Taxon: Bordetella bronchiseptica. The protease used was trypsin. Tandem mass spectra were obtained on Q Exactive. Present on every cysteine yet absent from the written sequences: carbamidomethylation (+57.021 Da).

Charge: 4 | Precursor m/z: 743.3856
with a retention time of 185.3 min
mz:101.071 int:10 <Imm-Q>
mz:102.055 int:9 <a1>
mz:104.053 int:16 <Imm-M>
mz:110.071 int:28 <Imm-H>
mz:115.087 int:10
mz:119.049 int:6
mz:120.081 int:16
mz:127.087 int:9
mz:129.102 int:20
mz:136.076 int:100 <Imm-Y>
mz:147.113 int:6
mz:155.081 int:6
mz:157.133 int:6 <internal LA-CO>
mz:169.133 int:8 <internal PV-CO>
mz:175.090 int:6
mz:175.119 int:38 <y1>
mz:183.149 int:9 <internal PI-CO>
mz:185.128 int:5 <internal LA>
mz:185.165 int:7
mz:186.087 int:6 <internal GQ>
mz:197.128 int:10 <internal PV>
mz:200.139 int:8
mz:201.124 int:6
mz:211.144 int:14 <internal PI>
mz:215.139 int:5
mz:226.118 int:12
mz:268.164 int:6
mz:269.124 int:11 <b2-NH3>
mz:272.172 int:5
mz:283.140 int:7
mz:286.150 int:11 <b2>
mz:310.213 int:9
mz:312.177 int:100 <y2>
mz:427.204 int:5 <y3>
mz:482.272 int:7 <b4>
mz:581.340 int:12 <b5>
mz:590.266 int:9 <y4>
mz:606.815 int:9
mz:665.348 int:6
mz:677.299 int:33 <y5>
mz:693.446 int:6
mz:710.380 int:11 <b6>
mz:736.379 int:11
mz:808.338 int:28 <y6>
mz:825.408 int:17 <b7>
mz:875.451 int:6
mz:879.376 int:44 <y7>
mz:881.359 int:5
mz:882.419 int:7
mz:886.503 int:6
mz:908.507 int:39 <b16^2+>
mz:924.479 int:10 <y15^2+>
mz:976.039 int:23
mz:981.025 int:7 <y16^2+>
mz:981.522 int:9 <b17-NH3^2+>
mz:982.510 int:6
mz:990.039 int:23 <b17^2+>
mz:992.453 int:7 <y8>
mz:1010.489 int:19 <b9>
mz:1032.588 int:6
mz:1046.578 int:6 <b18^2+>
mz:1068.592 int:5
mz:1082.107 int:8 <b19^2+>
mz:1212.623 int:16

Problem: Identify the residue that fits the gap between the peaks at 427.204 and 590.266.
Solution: It works out to 163.062, which fits tyrosine (Y) (residue mass 163.063).

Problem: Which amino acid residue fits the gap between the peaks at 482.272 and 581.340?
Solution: The gap amounts to 99.068; the matching residue is valine (V) at residue mass 99.068.

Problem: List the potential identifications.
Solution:
1) ERPVVEN(deam)GQIVIRPINYLAMSYDHR (confident)

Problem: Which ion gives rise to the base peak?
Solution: The m/z 136.076 peak is Imm-Y, meaning the immonium ion of tyrosine.

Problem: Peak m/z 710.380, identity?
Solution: The m/z 710.380 peak is b6, meaning the first 6 residues (ERPVVE), charge 1+.